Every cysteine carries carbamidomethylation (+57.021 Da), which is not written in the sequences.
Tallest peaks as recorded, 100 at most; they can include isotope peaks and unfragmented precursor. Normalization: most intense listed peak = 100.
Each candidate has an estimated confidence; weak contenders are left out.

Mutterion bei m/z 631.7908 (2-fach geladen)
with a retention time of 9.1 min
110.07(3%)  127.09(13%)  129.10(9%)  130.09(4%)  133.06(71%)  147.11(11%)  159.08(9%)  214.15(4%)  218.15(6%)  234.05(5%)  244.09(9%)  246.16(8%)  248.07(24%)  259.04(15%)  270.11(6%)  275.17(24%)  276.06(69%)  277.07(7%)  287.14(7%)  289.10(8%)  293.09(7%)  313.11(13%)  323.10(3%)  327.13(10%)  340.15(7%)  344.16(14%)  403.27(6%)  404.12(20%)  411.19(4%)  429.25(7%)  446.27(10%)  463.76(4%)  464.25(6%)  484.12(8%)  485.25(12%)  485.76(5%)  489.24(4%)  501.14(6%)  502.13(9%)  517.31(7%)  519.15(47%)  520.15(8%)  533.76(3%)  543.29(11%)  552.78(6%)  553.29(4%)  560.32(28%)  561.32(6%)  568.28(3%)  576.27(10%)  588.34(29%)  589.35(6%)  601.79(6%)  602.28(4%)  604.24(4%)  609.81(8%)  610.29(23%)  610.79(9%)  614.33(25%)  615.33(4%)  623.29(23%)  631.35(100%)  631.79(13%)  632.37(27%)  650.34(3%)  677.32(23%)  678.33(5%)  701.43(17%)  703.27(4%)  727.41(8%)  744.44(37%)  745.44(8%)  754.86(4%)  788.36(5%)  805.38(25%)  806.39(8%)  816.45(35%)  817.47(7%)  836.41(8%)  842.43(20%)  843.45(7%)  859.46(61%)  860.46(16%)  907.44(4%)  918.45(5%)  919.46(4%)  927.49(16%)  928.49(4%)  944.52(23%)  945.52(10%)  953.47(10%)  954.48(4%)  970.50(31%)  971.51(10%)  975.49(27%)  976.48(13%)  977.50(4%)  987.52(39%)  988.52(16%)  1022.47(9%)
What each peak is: 276.06 = b2; 859.46 = y8; 519.15 = b4; 987.52 = y9; 744.44 = y7; 970.50 = y9-NH3; 560.32 = y5; 614.33 = y6-NH3; 248.07 = a2; 275.17 = y3; 842.43 = y8-NH3; 404.12 = b3; 988.52 = y9 isotope; 860.46 = y8 isotope; 631.79 = precursor 2+; 485.25 = y9-H2O 2+; 147.11 = y1; 543.29 = y5-NH3; 446.27 = y4; 971.51 = y9-NH3 isotope; 244.09 = int. QD; 129.10 = y1-H2O; 502.13 = b4-NH3; 727.41 = y7-NH3; 520.15 = b4 isotope; 289.10 = int. CQ; 745.44 = y7 isotope; 429.25 = y4-NH3; 277.07 = b2 isotope; 501.14 = b4-H2O; 561.32 = y5 isotope; 218.15 = y2; 615.33 = y6-NH3 isotope; 703.27 = b6; 130.09 = y1-NH3
Call: DCQDIANK[Carbamyl]GAK [0.90]
Mass error: -4.0 ppm | Bonds covered: 8 of 10 | From protein: Fibrinogen gamma chain (FGG, P02679) | Location: 178-188 | Measured neutral mass: 1261.567 Da

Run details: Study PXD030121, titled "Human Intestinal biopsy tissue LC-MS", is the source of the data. Sample species: Homo sapiens. Sample details: material: colon biopsy tissue; clinical group: severe ulcerative colitis; treatment: none (no infliximab history). Proteins were proteolysed with trypsin. Fragmentation: HCD; instrument: Orbitrap Exploris 480.